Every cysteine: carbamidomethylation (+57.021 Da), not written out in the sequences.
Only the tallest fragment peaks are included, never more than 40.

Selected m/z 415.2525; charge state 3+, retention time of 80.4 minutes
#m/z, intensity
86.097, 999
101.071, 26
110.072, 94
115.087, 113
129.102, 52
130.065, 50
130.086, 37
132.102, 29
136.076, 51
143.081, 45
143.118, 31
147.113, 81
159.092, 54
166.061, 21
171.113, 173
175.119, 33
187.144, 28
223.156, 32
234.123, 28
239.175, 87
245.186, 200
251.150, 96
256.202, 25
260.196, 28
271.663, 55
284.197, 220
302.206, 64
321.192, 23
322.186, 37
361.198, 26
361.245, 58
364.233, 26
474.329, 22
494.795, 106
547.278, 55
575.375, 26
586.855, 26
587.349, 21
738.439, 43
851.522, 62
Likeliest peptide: AALHLYTITLK (prob. 99%)
Modified residues: none
Molecular formula: C59H98N14O15
Calculated monoisotopic mass: 1242.7336 Da
Explained intensity: 62%
Bond coverage: 10 of 10
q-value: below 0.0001
Neutral mass: 1242.736 Da
Fragment annotation: 86.097 -> imm. L/I, 115.087 -> a2, 494.795 -> y8 2+, 251.150 -> LH internal, 110.072 -> imm. H, 147.113 -> y1, 851.522 -> y7, 361.245 -> y3, 129.102 -> y1-H2O, 136.076 -> imm. Y, 143.081 -> b2, 738.439 -> y6, 322.186 -> ALH internal, 130.086 -> y1-NH3, 223.156 -> LH-CO internal, 260.196 -> y2, 575.375 -> y5, 364.233 -> LHL internal, 586.855 -> y10 2+, 474.329 -> y4

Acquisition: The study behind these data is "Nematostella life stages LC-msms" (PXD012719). In terms of species, the sample is from Nematostella vectensis. Digest: trypsin. Measured on Q Exactive (HCD).